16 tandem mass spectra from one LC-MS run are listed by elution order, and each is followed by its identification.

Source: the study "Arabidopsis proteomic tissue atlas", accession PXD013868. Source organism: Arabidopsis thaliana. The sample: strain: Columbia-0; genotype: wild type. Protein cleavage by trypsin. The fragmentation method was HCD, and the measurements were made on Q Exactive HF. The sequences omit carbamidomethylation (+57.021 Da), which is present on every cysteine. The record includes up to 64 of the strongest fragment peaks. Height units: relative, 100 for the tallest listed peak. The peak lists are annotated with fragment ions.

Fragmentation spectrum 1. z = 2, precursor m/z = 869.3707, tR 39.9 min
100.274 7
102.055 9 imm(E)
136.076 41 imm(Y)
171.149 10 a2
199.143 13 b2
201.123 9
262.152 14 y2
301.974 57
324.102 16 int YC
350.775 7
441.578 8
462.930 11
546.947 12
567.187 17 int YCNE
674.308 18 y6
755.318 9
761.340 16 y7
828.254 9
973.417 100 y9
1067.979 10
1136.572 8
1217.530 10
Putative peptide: VVYCNEPDSPEADSR [90%]
Formula: C71H108N20O29S
Precursor neutral mass: 1736.727 Da

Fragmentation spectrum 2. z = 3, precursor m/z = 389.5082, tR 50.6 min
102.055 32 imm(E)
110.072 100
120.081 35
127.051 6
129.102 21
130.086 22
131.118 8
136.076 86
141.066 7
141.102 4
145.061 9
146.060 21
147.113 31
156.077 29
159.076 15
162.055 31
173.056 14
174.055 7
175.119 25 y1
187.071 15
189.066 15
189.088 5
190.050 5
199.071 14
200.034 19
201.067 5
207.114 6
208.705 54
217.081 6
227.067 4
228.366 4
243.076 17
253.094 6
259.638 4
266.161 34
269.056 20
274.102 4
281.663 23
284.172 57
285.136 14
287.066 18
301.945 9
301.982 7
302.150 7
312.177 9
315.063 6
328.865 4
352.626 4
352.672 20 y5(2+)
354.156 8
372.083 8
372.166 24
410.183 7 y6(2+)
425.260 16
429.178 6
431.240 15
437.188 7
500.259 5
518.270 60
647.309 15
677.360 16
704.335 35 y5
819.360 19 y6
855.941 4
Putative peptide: TVM(ox)DEERDR [90%]
Formula: C44H75N15O20S
Organism: Arabidopsis thaliana
Precursor neutral mass: 1165.503 Da

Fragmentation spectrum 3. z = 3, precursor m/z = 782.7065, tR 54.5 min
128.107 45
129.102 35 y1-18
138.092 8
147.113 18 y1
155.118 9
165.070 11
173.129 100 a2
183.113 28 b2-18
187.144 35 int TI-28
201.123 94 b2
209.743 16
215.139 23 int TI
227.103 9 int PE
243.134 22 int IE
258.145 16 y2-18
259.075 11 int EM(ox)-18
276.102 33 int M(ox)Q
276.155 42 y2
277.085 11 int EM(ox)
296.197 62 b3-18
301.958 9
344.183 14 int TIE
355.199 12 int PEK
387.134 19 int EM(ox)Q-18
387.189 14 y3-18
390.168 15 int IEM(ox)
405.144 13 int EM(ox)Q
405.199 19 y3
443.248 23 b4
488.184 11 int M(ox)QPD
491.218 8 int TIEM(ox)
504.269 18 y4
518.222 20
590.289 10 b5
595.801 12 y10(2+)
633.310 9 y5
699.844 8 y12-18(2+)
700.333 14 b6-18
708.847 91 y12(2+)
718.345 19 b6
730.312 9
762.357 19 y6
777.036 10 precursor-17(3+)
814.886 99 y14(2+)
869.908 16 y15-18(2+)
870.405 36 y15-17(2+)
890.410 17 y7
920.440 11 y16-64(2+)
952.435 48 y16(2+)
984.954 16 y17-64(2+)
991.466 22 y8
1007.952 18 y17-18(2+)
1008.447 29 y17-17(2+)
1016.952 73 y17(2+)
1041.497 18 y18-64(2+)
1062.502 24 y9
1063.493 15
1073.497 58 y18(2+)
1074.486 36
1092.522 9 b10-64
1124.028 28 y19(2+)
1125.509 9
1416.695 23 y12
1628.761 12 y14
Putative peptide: VTIEM(ox)QPDPEKATQEEVEEK [99%]
Formula: C98H160N24O40S
Precursor neutral mass: 2345.098 Da

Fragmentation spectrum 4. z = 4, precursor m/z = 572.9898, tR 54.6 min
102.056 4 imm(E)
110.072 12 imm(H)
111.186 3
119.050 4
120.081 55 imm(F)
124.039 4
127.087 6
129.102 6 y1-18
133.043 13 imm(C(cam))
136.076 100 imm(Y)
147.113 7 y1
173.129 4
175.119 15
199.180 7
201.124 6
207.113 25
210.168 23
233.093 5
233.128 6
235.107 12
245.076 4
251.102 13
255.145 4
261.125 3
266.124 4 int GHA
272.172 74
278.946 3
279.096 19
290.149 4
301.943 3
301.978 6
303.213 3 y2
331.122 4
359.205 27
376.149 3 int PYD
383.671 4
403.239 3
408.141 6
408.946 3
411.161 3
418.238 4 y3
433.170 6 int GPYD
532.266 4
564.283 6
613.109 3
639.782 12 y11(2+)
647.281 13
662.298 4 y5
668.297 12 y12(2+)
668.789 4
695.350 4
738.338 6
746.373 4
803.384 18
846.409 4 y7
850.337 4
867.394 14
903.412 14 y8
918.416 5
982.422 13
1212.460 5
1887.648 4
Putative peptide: YGHAMSFCGPYDGPSEDDRK [90%]
Formula: C97H137N27O34S2
Organism: Arabidopsis thaliana
Precursor neutral mass: 2287.930 Da

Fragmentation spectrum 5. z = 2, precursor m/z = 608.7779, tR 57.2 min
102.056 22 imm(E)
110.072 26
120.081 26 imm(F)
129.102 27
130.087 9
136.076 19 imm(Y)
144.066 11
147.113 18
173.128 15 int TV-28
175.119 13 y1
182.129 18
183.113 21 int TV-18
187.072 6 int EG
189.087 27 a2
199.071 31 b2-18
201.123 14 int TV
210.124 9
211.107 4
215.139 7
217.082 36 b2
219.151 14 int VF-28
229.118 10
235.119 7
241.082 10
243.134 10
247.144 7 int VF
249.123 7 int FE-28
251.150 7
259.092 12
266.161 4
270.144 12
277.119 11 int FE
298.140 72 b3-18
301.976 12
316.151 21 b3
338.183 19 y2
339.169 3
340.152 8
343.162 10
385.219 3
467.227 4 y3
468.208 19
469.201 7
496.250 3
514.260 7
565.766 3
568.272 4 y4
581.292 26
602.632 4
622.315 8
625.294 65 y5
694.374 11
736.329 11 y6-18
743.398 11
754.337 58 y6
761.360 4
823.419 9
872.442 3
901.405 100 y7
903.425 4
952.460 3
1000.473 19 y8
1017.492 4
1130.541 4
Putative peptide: DTVFEGTEYR [99%]
Formula: C53H77N13O20
Precursor neutral mass: 1215.541 Da

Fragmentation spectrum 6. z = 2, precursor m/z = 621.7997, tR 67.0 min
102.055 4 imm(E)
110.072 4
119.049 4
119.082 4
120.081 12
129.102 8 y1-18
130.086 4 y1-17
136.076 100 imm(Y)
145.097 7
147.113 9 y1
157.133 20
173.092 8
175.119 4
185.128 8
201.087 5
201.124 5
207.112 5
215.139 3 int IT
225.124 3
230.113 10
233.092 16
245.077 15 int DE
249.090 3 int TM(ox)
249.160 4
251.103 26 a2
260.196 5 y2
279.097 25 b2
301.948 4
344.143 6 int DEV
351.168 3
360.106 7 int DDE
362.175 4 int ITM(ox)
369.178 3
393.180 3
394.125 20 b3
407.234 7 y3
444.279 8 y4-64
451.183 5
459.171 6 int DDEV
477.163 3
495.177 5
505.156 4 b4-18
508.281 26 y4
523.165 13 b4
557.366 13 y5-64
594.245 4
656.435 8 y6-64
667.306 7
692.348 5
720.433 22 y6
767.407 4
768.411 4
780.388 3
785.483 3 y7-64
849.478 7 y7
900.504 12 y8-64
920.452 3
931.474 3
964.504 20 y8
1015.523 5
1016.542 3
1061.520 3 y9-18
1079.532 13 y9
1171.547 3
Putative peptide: YDDEVITM(ox)LK [99%]
Formula: C54H87N11O20S
Organism: Arabidopsis thaliana
Precursor neutral mass: 1241.585 Da

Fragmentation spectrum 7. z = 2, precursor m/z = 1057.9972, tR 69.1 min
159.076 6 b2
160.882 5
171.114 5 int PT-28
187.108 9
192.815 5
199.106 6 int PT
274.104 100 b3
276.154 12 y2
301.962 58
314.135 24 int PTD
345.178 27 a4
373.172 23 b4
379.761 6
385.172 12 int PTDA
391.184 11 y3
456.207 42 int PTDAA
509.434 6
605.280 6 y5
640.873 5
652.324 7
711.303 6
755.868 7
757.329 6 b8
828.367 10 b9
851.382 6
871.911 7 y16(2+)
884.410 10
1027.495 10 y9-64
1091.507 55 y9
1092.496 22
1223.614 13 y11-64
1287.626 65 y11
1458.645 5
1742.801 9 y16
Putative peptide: SADVPTDAAPVPM(ox)EIDVDEK [90%]
Formula: C89H143N21O36S
Precursor neutral mass: 2113.980 Da

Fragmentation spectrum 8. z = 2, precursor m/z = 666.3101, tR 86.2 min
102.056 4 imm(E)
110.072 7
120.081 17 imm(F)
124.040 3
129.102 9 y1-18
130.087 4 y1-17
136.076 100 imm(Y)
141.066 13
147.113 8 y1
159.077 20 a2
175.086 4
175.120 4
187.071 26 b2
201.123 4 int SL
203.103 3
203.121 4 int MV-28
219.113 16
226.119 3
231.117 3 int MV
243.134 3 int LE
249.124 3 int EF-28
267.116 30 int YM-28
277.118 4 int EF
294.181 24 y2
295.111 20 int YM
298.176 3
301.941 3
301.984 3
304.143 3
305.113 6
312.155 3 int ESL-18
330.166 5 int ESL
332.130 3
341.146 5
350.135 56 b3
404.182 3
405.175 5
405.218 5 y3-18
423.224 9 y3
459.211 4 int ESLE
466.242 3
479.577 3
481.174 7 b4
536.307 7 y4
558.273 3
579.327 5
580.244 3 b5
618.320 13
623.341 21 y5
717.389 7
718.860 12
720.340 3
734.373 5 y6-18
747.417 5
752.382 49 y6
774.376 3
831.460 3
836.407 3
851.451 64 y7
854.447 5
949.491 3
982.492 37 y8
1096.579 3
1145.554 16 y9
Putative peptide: GEYMVESLEFK [90%]
Formula: C60H90N12O20S
Precursor neutral mass: 1330.606 Da

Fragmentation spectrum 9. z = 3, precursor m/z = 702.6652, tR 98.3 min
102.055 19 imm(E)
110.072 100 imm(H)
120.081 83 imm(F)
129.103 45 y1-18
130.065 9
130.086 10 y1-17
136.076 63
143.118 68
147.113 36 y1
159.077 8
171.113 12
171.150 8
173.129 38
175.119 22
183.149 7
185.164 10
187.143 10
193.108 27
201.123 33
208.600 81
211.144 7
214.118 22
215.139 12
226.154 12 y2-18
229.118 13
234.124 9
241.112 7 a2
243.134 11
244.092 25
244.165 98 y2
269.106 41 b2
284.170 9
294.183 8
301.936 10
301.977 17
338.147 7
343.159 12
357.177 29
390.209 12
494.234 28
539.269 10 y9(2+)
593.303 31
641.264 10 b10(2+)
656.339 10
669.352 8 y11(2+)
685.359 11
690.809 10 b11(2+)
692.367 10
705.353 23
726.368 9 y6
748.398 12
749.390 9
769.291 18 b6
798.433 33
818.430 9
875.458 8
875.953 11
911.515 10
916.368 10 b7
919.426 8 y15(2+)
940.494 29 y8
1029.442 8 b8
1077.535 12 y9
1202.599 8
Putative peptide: HMQENEFLHDVFSFTPK [99%]
Formula: C96H136N24O28S
Organism: Arabidopsis thaliana
Precursor neutral mass: 2104.974 Da
Further peaks fit a co-eluting peptide: EHAPSIIFM(ox)DEIDSIGSAR (3+, m/z 702.00): 175.119 y1, 338.147 b3, 390.209 y4, 705.353 y7, 748.398 b7, 818.430 y8

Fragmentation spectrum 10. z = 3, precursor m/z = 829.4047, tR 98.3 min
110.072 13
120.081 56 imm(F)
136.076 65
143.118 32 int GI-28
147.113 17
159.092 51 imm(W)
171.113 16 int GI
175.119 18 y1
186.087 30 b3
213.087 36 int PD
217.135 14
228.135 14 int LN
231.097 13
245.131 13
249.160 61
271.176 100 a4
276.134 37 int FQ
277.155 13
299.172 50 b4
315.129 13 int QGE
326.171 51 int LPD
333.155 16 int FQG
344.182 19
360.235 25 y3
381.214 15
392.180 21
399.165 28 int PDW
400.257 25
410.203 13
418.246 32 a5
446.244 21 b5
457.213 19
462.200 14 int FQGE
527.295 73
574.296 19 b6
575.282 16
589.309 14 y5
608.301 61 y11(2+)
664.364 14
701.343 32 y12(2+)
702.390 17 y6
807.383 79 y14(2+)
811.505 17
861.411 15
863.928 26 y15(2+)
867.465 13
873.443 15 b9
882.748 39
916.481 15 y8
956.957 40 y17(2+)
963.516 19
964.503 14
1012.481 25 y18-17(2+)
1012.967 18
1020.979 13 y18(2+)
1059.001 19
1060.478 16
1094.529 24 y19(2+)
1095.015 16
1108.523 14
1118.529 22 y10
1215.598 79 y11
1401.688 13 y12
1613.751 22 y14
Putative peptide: AGGIFQGELPDWPSDDVLNDGKR [99%]
Formula: C109H164N30O37
Precursor neutral mass: 2485.192 Da

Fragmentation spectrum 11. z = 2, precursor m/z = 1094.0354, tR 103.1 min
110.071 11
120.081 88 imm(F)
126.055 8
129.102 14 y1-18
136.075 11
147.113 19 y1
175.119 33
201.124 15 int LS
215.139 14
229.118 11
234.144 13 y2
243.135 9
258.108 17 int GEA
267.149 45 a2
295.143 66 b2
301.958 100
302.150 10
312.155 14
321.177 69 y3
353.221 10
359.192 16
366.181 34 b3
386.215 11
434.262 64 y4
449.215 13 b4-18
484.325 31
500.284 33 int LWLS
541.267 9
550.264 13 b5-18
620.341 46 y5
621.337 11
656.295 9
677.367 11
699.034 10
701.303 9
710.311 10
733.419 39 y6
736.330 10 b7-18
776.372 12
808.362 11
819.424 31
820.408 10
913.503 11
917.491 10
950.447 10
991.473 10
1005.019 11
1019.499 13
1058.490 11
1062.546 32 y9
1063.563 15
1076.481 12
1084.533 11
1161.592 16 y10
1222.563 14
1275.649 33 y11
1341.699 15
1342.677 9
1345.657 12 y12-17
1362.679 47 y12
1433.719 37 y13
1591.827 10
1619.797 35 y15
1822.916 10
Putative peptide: FFATTGEASNVDDVLWLSSK [99%]
Formula: C99H147N23O33
Organism: Arabidopsis thaliana
Precursor neutral mass: 2186.056 Da

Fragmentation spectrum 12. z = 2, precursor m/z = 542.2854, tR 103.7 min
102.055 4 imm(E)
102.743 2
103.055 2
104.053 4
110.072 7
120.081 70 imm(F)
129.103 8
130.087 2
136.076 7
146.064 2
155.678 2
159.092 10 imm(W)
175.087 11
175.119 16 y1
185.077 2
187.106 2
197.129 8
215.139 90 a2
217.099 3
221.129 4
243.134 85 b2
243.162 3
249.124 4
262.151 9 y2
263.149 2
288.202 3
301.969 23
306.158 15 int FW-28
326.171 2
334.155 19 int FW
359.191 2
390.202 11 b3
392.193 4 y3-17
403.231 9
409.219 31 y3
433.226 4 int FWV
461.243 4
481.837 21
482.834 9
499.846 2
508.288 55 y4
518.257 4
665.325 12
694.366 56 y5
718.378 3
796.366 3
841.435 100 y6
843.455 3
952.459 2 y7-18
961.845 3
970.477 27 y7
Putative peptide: IEFWVFSR [99%]
Formula: C54H74N12O12
Precursor neutral mass: 1082.556 Da

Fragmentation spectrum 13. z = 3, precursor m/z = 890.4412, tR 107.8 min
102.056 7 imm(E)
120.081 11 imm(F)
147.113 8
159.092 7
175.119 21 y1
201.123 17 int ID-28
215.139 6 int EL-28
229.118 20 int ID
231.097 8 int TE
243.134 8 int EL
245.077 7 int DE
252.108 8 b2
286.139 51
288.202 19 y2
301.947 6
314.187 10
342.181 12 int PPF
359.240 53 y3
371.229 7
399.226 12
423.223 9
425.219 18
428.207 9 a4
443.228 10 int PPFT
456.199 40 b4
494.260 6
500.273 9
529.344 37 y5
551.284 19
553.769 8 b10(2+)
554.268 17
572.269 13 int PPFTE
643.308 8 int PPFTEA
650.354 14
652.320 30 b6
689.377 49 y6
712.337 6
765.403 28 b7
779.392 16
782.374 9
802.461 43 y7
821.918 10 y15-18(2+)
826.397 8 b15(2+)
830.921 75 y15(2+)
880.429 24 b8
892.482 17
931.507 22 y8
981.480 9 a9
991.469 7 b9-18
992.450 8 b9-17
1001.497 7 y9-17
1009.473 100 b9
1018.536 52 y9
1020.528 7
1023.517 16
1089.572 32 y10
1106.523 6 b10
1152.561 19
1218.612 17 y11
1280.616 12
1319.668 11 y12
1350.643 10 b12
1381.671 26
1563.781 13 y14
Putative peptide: HNGFPVIDEPPFTEASELCGIALR [99%]
Formula: C119H181N31O37S
Precursor neutral mass: 2668.302 Da

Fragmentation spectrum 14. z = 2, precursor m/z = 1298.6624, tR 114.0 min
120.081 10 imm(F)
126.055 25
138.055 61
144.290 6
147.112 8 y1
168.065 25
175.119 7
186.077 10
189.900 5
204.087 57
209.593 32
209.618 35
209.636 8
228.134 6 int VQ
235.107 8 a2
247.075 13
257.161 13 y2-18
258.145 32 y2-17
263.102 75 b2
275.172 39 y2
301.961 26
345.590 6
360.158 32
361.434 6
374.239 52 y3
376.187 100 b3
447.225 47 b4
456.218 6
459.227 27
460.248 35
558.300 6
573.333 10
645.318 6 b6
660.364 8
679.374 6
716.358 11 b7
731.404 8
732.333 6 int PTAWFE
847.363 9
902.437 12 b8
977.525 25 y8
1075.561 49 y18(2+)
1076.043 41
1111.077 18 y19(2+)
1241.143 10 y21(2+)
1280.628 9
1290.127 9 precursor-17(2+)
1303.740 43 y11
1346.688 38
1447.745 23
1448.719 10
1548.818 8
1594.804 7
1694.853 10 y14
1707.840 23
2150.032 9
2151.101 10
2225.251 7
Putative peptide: DFLAPTAWFEDGLRPEYTIVQK [99%]
Formula: C122H178N28O35
Precursor neutral mass: 2595.310 Da

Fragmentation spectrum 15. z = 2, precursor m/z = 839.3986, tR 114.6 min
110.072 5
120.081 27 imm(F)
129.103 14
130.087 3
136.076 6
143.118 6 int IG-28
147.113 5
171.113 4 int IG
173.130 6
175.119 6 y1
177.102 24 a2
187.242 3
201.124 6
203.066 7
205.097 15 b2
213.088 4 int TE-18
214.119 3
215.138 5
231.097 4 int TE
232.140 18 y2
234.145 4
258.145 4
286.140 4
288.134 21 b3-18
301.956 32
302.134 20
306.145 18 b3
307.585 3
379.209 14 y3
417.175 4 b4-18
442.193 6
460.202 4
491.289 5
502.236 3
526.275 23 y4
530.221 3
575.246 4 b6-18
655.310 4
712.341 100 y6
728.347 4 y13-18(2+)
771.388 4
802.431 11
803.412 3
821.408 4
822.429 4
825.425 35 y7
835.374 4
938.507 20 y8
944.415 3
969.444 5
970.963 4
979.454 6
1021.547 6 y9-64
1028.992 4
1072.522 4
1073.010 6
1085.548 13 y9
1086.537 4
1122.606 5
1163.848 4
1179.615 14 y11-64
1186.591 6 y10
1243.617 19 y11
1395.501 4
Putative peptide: GFTEGTM(ox)LIGEFFGR [99%]
Formula: C76H112N18O23S
Precursor neutral mass: 1676.783 Da

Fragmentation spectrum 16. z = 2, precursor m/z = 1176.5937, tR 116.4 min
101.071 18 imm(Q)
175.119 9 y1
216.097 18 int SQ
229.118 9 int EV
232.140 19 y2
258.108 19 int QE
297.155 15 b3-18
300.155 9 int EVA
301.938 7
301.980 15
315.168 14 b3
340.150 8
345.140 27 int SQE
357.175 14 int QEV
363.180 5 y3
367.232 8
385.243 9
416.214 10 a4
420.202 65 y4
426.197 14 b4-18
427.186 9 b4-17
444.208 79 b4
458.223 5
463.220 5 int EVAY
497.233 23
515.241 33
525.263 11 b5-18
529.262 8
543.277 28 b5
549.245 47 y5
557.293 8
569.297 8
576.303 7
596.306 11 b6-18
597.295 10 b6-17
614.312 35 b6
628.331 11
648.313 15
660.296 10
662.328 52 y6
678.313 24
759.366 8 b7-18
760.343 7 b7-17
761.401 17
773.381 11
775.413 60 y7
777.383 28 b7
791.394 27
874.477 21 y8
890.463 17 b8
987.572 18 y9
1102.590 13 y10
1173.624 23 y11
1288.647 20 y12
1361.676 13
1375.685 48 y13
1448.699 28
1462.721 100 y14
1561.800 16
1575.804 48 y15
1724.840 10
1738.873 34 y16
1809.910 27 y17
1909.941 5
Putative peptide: VSQEVAYLSSDADLVILEGMGR [99%]
Formula: C101H166N26O36S
Precursor neutral mass: 2351.173 Da